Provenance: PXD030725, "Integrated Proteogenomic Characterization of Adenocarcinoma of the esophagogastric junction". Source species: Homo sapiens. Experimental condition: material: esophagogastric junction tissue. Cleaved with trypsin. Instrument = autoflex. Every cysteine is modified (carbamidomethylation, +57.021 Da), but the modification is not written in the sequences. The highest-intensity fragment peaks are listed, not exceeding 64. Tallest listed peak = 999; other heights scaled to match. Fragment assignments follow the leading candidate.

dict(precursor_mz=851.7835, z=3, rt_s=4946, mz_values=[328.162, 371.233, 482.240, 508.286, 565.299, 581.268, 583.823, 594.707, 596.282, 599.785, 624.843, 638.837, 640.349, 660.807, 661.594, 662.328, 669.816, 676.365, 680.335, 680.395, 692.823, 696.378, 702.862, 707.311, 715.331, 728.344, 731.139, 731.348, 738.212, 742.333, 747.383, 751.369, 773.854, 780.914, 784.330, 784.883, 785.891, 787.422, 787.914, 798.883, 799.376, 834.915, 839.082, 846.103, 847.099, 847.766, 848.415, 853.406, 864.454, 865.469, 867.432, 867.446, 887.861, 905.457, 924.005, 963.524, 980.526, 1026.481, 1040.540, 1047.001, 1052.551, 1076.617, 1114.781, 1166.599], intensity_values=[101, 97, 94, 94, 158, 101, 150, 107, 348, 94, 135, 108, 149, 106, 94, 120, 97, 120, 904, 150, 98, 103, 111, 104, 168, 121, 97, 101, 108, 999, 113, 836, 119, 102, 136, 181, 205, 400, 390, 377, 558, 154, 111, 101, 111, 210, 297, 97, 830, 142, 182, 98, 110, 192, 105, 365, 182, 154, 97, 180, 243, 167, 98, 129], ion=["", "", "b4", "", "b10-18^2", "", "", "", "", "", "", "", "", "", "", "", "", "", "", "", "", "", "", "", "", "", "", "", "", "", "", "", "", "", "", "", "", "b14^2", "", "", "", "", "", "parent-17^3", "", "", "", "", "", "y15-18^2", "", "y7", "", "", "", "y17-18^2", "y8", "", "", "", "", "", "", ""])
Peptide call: KHSEQVPDILQLNAIFNMLNTK - tentative
Neutral mass: 2552.329 Da